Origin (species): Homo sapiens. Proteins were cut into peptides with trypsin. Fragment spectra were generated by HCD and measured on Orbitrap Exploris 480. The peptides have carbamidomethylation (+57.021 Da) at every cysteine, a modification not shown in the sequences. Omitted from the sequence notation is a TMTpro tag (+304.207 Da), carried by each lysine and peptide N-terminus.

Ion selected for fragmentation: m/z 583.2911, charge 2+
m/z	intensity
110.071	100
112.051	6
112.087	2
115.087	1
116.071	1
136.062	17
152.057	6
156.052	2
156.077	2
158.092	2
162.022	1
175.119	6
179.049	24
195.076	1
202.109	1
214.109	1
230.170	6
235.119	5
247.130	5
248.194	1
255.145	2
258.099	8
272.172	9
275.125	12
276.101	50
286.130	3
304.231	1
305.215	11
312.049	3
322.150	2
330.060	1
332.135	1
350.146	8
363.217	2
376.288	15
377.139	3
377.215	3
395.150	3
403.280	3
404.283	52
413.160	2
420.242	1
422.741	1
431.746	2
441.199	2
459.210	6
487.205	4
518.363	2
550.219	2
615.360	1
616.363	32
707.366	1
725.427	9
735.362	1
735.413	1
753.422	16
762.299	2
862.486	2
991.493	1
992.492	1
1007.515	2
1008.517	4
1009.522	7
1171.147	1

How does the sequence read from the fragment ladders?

For the precursor at m/z 583.2911 in charge state 2+, the neutral mass is 1164.568 Da.

Here is the y series, read from the C-terminus and starting from water plus a proton (19.018):
y1 179.049: +160.031 = C(+57.02)
y2 276.101: +97.052 = P
y3 413.160: +137.059 = H
y4 550.219: +137.059 = H
y6 762.299: +212.080 = a gap, perhaps D + P
From the final y ion to the whole peptide (MH+): 403.28 = V with the terminal +304.21

b-ion ladder, read starting at the N-terminus, from a single proton (1.007):
b1 404.283: +403.276 = V with the terminal +304.21
b3 616.363: +212.080 = a gap, perhaps D + P
b4 753.422: +137.059 = H
Gap between the last b ion and the whole peptide (MH+, less water): 394.14 = a stretch that the mass alone does not identify

Result: V[gap 212.080]HHPC, incomplete where a mass is shown.

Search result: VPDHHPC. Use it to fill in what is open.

The gap of 212.080 is PD, calculated 212.080.
Its calculated mass is 1164.567 Da, and the precursor gives 1164.568.

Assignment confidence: secure
Matched peaks: 110.071 = imm. H; 179.049 = y1; 235.119 = int. HP; 247.130 = int. HH-CO; 275.125 = int. HH; 276.101 = y2; 305.215 = whole tag; 350.146 = int. PDH; 376.288 = a1; 377.215 = b4++; 395.150 = y3-H2O; 404.283 = b1; 413.160 = y3; 487.205 = int. PDHH; 550.219 = y4; 616.363 = b3; 725.427 = a4; 735.413 = b4-H2O; 753.422 = b4; 762.299 = y6